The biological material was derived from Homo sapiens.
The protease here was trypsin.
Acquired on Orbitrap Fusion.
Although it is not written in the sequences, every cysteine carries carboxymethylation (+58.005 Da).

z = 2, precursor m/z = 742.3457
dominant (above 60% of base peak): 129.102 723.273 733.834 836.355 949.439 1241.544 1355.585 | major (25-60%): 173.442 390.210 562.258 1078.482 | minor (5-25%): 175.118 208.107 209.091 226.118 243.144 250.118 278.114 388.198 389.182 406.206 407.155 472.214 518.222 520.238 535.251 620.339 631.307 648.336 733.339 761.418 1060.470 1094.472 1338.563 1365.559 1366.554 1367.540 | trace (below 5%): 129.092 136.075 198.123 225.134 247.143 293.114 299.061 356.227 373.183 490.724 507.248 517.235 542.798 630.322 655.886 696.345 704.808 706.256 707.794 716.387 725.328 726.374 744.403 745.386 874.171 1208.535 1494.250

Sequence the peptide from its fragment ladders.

With a charge of 2+, the precursor at m/z 742.3457 amounts to 1482.677 Da as a neutral molecule.

From a start of water plus a proton (19.018), the y ions read from the C-terminal end:
y1 175.118: +156.100 = R
y3 390.210: +215.092 = a mass that would fit N + T, or Q + S
y5 562.258: +172.048 = a mass that would fit D + G
y6 723.273: +161.015 = C(+58.01)
y7 836.355: +113.082 = L/I
y8 949.439: +113.084 = L/I
y9 1078.482: +129.043 = E
y10 1241.544: +163.062 = Y
y11 1355.585: +114.041 = N
End of the y ladder to MH+: 128.10 = K

In the b series, reading runs from the N-terminus and begins at a proton (1.007):
b2 243.144: +242.137 = a mass that would fit E + L/I, or K + N
b3 406.206: +163.062 = Y
b4 535.251: +129.045 = E
b5 648.336: +113.085 = L/I
b6 761.418: +113.082 = L/I
b(n) 1094.472: +333.054 = unidentified residues
The gap from the last b ion to the whole peptide (MH+, less water) is 371.20, which corresponds to unidentified residues

Combined: KNYELLC<gap 172.048><gap 215.092>R. These steps give only the mass of each gap. I and L are not distinguished.

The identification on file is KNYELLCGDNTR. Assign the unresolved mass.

- GD: calculated 172.048, observed 172.048
- NT: calculated 215.091, observed 215.092
Calculated mass 1482.677 Da; observed 1482.677 Da.

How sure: 0.99
Matched peaks: 175.118: y1; 390.210: y3; 562.258: y5; 723.273: y6; 836.355: y7; 949.439: y8; 1078.482: y9; 1241.544: y10; 1355.585: y11; 243.144: b2; 406.206: b3; 535.251: b4; 648.336: b5; 761.418: b6; 1094.472: b9; 1208.535: b10; 373.183: y3-NH3; 1060.470: y9-H2O; 1338.563: y11-NH3; 225.134: b2-H2O; 226.118: b2-NH3; 388.198: b3-H2O; 389.182: b3-NH3; 517.235: b4-H2O; 518.222: b4-NH3; 630.322: b5-H2O; 631.307: b5-NH3; 620.339: a5; 733.339: parent-H2O++; 733.834: parent-NH3++; 250.118: internal-NY-CO; 278.114: internal-NY; 293.114: internal-YE; 407.155: internal-NYE; 520.238: internal-NYEL; 136.075: imm. Y